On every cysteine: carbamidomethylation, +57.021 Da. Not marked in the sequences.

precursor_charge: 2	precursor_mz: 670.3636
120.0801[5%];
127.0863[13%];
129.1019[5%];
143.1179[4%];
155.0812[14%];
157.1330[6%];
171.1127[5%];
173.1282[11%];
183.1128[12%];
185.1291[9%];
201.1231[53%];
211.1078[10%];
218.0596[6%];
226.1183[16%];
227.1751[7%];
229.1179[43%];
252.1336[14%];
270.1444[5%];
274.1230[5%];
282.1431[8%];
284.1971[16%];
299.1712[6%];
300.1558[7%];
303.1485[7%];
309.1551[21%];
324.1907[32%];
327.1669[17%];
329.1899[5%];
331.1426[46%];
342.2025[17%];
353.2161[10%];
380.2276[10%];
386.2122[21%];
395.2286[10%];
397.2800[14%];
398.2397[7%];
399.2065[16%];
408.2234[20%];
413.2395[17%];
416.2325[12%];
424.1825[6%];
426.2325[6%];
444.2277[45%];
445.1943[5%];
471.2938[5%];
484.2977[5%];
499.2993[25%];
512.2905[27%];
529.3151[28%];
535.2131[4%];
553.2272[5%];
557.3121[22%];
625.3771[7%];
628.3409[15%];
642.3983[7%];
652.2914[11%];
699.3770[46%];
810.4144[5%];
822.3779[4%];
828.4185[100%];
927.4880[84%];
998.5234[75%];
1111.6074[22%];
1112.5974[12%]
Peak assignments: 329.1899 y3+ +GPR | 386.2122 y4+ +G | 499.2993 y5+ +L | 628.3409 y6+ +E | 699.3770 y7+ +A | 828.4185 y8+ +E | 927.4880 y9+ +V | 998.5234 y10+ +A | 1111.6074 y11+ +L | 229.1179 b2+ +EV | 342.2025 b3+ +L | 413.2395 b4+ +A | 810.4144 y8-H2O+ | 211.1078 b2-H2O+ | 324.1907 b3-H2O+ | 395.2286 b4-H2O+ | 201.1231 a2+ | 127.0863 int. GP-CO | 143.1179 int. AV-CO | 155.0812 int. GP | 157.1330 int. LA-CO | 171.1127 int. AV | 185.1291 int. LA | 282.1431 int. AVE-H2O | 284.1971 int. VLA | 300.1558 int. AVE
Candidate: EVLAVEAELGGPR
Probability correct: 0.99
Other contenders: n/a
Formula: C58H98N16O20 | Backbone bonds with an ion: 9 of 12 | Neutral mass: 1338.713 Da | Order taken from the database: E1-V2, G11-R13

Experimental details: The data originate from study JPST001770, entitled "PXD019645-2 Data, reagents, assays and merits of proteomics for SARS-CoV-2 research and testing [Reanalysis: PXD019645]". The digestion used trypsin. Spectrometer: Orbitrap Fusion Lumos.